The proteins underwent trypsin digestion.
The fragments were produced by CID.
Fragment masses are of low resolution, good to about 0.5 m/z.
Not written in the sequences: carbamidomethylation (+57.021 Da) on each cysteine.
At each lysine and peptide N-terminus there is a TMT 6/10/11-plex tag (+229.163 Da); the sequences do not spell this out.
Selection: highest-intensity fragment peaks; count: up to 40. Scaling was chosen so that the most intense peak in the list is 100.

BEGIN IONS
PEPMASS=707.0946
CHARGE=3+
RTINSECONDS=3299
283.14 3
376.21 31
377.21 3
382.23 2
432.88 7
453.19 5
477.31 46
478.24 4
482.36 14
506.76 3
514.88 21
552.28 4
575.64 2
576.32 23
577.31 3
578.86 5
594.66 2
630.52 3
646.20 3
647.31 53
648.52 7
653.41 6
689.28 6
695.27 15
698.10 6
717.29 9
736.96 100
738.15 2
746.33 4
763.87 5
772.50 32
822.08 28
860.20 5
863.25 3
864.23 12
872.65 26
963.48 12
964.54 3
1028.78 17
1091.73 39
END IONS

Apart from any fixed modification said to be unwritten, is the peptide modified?
No modification to report.

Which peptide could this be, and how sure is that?
FLQVFVQPANVAVTK
Estimated probability: 99%

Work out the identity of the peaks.
y1+ (376.21); y2+ (477.31); y2+ 13C (478.24); b6++ (482.36); y8++ (514.88); y3+ (576.32); y3+ 13C (577.31); y9++ (578.86); y4+ (647.31); b4+ (717.29); b11++ (736.96); y5+ (746.33); b12++ (772.50); b13++ (822.08); b5+ or b14-NH3++ (864.23); b14++ (872.65); b6+ (963.48); b6+ 13C (964.54); y8+ (1028.78); b7+ (1091.73)

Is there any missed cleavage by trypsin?
Count: 0.

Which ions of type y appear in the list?
y1, y2, y3, y4, y5, y8 and y9.

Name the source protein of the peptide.
Rho GTPase-activating protein 39 (ARHGAP39, Q9C0H5), residues 1017 to 1031.

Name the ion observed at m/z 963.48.
At m/z 963.48 the ion is b6+, which denotes the first 6 residues (FLQVFV), charge 1+.